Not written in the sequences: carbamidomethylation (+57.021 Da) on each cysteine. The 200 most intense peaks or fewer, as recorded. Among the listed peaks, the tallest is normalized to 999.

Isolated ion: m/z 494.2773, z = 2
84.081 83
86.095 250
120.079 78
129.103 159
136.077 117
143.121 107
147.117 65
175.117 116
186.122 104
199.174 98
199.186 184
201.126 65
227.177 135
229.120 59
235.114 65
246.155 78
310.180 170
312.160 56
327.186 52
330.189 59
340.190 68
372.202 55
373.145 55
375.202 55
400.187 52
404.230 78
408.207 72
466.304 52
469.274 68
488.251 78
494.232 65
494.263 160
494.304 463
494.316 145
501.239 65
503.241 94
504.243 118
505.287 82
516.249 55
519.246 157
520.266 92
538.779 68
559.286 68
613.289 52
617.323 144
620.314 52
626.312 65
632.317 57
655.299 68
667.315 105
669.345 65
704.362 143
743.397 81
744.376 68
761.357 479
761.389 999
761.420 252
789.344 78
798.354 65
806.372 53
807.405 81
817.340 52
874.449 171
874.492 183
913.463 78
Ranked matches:
#1 LLGSLEEAR: 99%
Modifications: none | Molecular formula: C42H74N12O15 | Calculated monoisotopic mass: 986.5397 Da | Precursor mass error: +0.4 ppm | Backbone bonds with an ion: 8 of 8 | Taxon: Homo sapiens | Residues the ladder does not order: none
Matched peaks:
- y1, 175.12
- y2, 246.16
- y3, 375.20
- y4, 504.24
- y5, 617.32
- y6, 704.36
- y7, 761.39
- y8, 874.45
- b2, 227.18
- b5-H2O, 466.30
- imm(L/I), 86.10

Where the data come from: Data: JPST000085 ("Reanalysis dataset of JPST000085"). The sample analysed here came from Homo sapiens. Experimental condition: strain: 585A1 induced pluripotent stem cell line; material: cells. Proteins were digested with trypsin. Mass spectrometer: TripleTOF 5600.